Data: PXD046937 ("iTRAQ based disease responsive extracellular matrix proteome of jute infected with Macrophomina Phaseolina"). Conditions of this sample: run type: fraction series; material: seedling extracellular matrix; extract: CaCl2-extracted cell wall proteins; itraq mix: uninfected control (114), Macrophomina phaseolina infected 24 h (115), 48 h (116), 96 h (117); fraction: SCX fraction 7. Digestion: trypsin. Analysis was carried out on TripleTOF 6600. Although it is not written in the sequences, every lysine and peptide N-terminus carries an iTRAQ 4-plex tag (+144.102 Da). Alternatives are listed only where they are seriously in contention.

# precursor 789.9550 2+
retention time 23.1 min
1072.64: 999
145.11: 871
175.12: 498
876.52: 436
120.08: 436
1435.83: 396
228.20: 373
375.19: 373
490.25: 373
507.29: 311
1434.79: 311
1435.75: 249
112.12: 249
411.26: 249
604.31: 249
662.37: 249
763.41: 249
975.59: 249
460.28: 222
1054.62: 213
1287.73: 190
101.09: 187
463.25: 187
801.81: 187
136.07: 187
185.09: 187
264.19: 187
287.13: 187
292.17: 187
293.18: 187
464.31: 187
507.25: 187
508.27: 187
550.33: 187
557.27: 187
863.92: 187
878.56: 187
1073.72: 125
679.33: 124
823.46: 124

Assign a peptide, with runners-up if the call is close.
FTNPVLTTTATLR
Match confidence: 99%

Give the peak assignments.
ion	m/z
Imm-F	120.08
y1	175.12
a1	264.19
b1	292.17
PVLT internal	411.26
y4	460.28
b3-NH3	490.25
b3	507.25
b4	604.31
y6	662.37
y7	763.41
y8	876.52
y9	975.59
y10-H2O	1054.62
y10	1072.64
y12	1287.73

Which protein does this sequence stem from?
Multicopper oxidase, type 1 (COLO4_26051, A0A1R3HZ71), residues 280 to 292.